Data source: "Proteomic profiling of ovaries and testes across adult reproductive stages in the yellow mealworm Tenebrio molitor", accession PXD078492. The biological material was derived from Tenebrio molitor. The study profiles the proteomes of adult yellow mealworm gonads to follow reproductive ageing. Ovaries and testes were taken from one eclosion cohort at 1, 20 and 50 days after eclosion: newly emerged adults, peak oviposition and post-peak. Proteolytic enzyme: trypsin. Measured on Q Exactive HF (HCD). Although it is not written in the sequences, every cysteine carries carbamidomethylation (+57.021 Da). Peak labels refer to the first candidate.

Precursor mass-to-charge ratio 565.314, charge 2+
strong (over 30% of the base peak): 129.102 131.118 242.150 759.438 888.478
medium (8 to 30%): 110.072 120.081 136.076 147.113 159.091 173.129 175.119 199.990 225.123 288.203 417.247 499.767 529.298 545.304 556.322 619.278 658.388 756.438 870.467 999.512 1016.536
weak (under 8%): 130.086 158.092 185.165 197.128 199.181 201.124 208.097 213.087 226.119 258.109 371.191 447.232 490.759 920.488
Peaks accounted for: {"175.12": "y1", "288.20": "y2", "417.25": "y3", "545.30": "y4", "658.39": "y5", "759.44": "y6", "888.48": "y7", "1016.54": "y8", "242.15": "b2", "371.19": "b3", "158.09": "y1-NH3", "870.47": "y7-H2O", "999.51": "y8-NH3", "499.77": "y8-H2O++", "225.12": "b2-NH3", "258.11": "int QE"}
First choice: LQETLQELR, probability 0.99
PTMs: none
Elemental formula: C48H84N14O17
Calculated mass: 1128.6139 Da
Explained intensity: 55%
Protein match: alcohol-forming fatty acyl-CoA reductase (NADPH) (GEV33_009973, A0A8J6HE78)
Protein positions: 628-636
Taxon: Tenebrio molitor
Order not shown by the fragments: none